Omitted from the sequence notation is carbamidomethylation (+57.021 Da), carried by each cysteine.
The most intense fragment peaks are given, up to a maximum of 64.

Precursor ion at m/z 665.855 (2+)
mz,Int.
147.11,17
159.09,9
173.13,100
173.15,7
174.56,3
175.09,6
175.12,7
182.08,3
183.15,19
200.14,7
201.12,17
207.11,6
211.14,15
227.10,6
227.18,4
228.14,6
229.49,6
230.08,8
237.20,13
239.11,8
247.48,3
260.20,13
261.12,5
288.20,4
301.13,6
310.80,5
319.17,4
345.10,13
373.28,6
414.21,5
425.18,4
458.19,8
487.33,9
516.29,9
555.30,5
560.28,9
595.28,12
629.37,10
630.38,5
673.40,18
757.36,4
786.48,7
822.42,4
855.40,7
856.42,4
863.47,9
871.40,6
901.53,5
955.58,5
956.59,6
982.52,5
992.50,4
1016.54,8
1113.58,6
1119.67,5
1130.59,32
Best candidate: SINDDIWNILK
Reliability: near certain, 99%
Formula: C60H95N15O19
Calculated mass: 1329.6929 Da
Matched intensity: 55%
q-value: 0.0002
Residues whose order the peaks leave open: S1-I2
Peak labels: 147.11 [y1], 159.09 [immonium W], 173.13 [a2], 200.14 [internal IN-CO], 201.12 [b2], 227.18 [internal IL], 228.14 [internal IN], 230.08 [internal ND], 260.20 [y2], 301.13 [internal WN], 345.10 [internal NDD], 373.28 [y3], 414.21 [internal IWN], 458.19 [internal INDD], 487.33 [y4], 673.40 [y5], 786.48 [y6], 1016.54 [y8], 1130.59 [y9]

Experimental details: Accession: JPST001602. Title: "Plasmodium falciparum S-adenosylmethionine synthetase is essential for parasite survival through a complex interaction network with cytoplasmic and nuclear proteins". The sample: organism: Plasmodium falciparum; strain: NF54; extract: streptavidin pull-down of biotinylated proteins; method: nanoLC-MS/MS Orbitrap Exploris 480 DDA positive mode. Enzyme used for proteolysis: trypsin. Fragmentation mode: HCD.